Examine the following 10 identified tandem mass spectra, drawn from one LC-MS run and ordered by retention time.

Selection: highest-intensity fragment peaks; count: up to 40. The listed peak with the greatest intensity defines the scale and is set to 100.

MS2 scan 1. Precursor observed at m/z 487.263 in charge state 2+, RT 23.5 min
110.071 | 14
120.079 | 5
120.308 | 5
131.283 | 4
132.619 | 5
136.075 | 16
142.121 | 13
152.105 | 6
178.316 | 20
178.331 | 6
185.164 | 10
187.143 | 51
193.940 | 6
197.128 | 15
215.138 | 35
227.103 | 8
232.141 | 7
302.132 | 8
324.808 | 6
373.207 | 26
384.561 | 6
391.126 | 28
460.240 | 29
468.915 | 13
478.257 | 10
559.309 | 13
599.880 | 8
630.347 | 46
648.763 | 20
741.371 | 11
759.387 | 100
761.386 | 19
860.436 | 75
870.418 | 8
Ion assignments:
373.207  y_3
460.240  y_4
559.309  y_5
630.347  y_6
759.387  y_7
860.436  y_8
215.138  b_2
741.371  y_7-H2O
197.128  b_2-H2O
187.143  a_2
478.257  precursor-H2O++
227.103  internal PE
302.132  internal TEA
Call: ITEAVSPEK
Probability correct: 0.99

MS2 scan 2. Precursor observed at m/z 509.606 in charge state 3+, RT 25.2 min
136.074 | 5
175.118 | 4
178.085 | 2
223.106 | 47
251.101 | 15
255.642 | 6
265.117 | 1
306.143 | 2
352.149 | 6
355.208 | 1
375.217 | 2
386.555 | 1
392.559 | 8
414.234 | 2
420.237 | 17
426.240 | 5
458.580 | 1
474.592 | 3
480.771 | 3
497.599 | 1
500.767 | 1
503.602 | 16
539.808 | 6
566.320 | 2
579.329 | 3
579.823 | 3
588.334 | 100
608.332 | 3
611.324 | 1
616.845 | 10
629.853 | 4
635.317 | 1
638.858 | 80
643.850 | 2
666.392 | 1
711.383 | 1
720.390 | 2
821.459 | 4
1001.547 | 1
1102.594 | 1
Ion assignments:
175.118  y_1
255.642  y_4++
611.324  y_5
821.459  y_7
539.808  y_9++
588.334  y_10++
392.559  y_10+++
638.858  y_11++
426.240  y_11+++
720.390  y_12++
251.101  b_2
352.149  b_3
480.771  y_8-NH3++
579.329  y_10-H2O++
579.823  y_10-NH3++
629.853  y_11-H2O++
711.383  y_12-H2O++
223.106  a_2
503.602  precursor-H2O+++
265.117  internal YT
355.208  internal PTR
666.392  internal PTRPLT
136.074  imm Y
Call: SYTPTRPLTPTHR
Probability correct: 0.99

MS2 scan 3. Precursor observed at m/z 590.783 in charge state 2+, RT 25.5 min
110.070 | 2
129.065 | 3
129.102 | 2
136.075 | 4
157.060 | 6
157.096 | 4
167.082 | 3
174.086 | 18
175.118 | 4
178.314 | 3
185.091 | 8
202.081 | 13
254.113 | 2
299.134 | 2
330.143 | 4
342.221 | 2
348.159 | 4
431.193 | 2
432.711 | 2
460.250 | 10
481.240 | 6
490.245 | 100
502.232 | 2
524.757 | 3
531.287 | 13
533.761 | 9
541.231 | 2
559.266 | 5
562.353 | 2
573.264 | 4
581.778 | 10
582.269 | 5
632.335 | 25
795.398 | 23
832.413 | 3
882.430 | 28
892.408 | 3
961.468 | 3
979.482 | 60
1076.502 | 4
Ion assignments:
175.118  y_1
460.250  y_4
531.287  y_5
632.335  y_6
795.398  y_7
882.430  y_8
979.482  y_9
490.245  y_9++
533.761  y_10++
202.081  b_2
299.134  b_3
432.711  y_8-H2O++
961.468  y_9-H2O
481.240  y_9-H2O++
524.757  y_10-H2O++
174.086  a_2
581.778  precursor-H2O++
582.269  precursor-NH3++
129.065  internal AG
129.102  internal GV-CO
157.096  internal GV
167.082  internal SP-H2O
185.091  internal SP
136.075  imm Y
Call: NSPSYTAGVER
Probability correct: 0.99

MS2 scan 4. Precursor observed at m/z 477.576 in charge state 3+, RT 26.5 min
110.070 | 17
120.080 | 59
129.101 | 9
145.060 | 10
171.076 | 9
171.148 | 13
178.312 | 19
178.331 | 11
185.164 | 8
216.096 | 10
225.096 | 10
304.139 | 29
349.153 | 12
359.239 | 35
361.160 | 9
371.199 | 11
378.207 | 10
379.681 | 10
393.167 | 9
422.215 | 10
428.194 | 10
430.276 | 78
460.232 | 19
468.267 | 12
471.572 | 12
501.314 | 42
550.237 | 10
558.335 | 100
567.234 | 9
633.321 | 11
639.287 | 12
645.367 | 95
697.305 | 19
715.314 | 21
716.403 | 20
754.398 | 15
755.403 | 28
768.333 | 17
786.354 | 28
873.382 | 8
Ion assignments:
359.239  y_3
430.276  y_4
501.314  y_5
558.335  y_6
645.367  y_7
716.403  y_8
715.314  b_7
786.354  b_8
873.382  b_9
633.321  y_14-H2O++
697.305  b_7-H2O
349.153  b_7-H2O++
428.194  b_9-H2O++
471.572  precursor-H2O+++
145.060  internal GS
216.096  internal ASG
225.096  internal SH
110.070  imm H
120.080  imm F
Call: FGSHQASASGAALRA
Probability correct: 0.90

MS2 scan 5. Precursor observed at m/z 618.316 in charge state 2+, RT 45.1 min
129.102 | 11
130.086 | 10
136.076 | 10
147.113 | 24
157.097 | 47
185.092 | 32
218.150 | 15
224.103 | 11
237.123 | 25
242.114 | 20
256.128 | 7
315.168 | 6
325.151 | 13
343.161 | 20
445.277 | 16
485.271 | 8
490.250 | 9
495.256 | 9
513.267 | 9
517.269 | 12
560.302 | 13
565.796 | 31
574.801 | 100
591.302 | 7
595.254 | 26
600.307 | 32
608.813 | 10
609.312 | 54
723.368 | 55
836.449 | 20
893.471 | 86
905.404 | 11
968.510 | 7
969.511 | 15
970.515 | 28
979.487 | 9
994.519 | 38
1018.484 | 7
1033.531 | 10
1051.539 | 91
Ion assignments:
147.113  y_1
218.150  y_2
445.277  y_4
560.302  y_5
723.368  y_6
836.449  y_7
893.471  y_8
994.519  y_9
1051.539  y_10
574.801  y_11++
185.092  b_2
242.114  b_3
343.161  b_4
513.267  b_6
905.404  b_9
1018.484  b_10
129.102  y_1-H2O
130.086  y_1-NH3
1033.531  y_10-H2O
517.269  y_10-H2O++
565.796  y_11-H2O++
224.103  b_3-H2O
325.151  b_4-H2O
495.256  b_6-H2O
157.097  a_2
315.168  a_4
485.271  a_6
609.312  precursor-H2O++
256.128  internal PGT
136.076  imm Y
Call: SPGTGLYDNLAK
Probability correct: 0.99

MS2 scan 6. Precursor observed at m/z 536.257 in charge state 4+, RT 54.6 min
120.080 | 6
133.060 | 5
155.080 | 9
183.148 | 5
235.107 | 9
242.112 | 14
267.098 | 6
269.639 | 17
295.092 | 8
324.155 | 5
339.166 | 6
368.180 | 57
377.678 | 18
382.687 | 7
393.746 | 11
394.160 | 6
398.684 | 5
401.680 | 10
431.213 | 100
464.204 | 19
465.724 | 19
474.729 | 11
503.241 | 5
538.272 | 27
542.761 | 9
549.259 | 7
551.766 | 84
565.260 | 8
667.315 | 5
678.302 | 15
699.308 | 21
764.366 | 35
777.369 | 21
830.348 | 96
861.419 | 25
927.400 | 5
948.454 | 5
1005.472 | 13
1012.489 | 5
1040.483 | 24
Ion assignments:
538.272  y_4
269.639  y_4++
667.315  y_5
764.366  y_6
382.687  y_6++
861.419  y_7
431.213  y_7++
948.454  y_8
474.729  y_8++
1005.472  y_9
503.241  y_9++
551.766  y_10++
368.180  y_10+++
699.308  b_6
830.348  b_7
927.400  b_8
464.204  b_8++
1040.483  b_9
465.724  y_8-H2O++
542.761  y_10-H2O++
235.107  a_2
1012.489  a_9
155.080  internal PG
242.112  internal PGS
324.155  internal PPE
339.166  internal PGSP
565.260  internal PGSPPE
120.080  imm F
Call: DFVAHEMPLPGSPPEPHER
Probability correct: 0.99

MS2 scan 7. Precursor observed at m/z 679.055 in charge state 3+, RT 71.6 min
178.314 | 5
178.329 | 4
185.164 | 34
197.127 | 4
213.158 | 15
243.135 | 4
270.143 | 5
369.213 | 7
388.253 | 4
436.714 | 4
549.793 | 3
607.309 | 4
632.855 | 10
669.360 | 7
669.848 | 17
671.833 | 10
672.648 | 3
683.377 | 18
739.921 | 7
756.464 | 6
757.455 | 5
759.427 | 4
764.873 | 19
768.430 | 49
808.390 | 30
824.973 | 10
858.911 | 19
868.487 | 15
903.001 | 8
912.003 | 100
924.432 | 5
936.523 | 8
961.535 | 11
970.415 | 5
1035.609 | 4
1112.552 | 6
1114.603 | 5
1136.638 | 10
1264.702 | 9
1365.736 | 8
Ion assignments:
936.523  y_8
1035.609  y_9
1136.638  y_10
1264.702  y_12
632.855  y_12++
1365.736  y_13
683.377  y_13++
739.921  y_14++
768.430  y_15++
824.973  y_16++
868.487  y_17++
912.003  y_18++
961.535  y_19++
213.158  b_2
759.427  y_15-H2O++
903.001  y_18-H2O++
369.213  b_4-H2O
185.164  a_2
Call: IVSSLGLTGATVSSLQAFRK
Probability correct: 0.99

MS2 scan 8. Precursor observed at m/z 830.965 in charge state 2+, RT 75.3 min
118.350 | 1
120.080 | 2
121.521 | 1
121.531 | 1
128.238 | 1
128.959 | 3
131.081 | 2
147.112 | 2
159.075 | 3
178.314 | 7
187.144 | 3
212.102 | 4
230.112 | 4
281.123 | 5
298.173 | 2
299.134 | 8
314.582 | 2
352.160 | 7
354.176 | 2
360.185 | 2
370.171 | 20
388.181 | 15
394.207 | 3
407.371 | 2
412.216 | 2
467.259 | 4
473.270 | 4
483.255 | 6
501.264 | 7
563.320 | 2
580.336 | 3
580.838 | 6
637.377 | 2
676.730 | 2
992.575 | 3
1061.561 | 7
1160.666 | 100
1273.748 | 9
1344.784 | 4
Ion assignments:
147.112  y_1
992.575  y_9
1160.666  y_11
580.838  y_11++
1273.748  y_12
637.377  y_12++
1344.784  y_13
159.075  b_2
230.112  b_3
388.181  b_5
501.264  b_6
563.320  y_5-H2O
212.102  b_3-H2O
299.134  b_4-H2O
370.171  b_5-H2O
483.255  b_6-H2O
131.081  a_2
360.185  a_5
473.270  a_6
354.176  internal PANA
467.259  internal PANAL
Call: SAASAIPANALILASYK
Probability correct: 0.90

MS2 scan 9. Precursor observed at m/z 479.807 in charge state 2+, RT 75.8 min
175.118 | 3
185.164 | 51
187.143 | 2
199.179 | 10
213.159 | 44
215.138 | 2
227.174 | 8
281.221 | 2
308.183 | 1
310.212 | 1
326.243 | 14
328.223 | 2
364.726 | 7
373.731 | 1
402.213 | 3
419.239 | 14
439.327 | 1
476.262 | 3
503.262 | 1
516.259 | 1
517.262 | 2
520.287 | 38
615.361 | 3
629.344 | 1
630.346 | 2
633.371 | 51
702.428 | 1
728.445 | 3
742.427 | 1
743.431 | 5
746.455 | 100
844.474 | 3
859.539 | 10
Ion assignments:
175.118  y_1
419.239  y_3
520.287  y_4
633.371  y_5
746.455  y_6
373.731  y_6++
859.539  y_7
213.159  b_2
326.243  b_3
439.327  b_4
402.213  y_3-NH3
503.262  y_4-NH3
615.361  y_5-H2O
308.183  y_5-H2O++
728.445  y_6-H2O
364.726  y_6-H2O++
185.164  a_2
199.179  internal LL-CO
227.174  internal LL
Call: VLLLTPFR
Probability correct: 0.99
Probably co-isolated: LTLLIC[+125.0477]R, charge 2, m/z 478.78; its peaks: b_2 215.138, b_3 328.223, y_3 516.259, y_4 629.344, y_5 742.427

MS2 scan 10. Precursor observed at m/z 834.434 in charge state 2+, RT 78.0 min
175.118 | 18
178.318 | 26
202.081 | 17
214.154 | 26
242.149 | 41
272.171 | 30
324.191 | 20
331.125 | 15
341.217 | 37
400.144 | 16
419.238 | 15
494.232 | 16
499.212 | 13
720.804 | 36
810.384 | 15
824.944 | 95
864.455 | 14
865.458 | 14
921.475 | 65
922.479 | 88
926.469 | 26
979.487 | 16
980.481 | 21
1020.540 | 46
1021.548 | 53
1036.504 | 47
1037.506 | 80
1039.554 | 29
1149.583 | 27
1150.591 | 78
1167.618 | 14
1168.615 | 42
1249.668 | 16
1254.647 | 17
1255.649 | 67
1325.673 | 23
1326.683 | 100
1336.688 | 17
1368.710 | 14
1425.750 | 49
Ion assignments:
175.118  y_1
272.171  y_2
926.469  y_7
1039.554  y_8
1368.710  y_11
1021.548  y_8-H2O
Call: EAVTDIIVQYTYPR
Probability correct: 0.90
Probably co-isolated: QLVASFVGSSSIAFPR, charge 2, m/z 833.45; its peaks: b_2 242.149, b_3 341.217, y_3 419.238, y_8 864.455, y_9 921.475, y_10 1020.540, y_11 1167.618, y_12 1254.647, y_13 1325.673

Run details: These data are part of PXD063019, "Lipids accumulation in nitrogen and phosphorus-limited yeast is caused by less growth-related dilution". Species listed for the study: Yarrowia lipolytica and Rhodotorula toruloides. The sample: strain: IFO0880; material: cells; method: label-free data-dependent acquisition, Orbitrap Fusion Lumos. The digest was prepared with trypsin. Tandem mass spectra were obtained by HCD.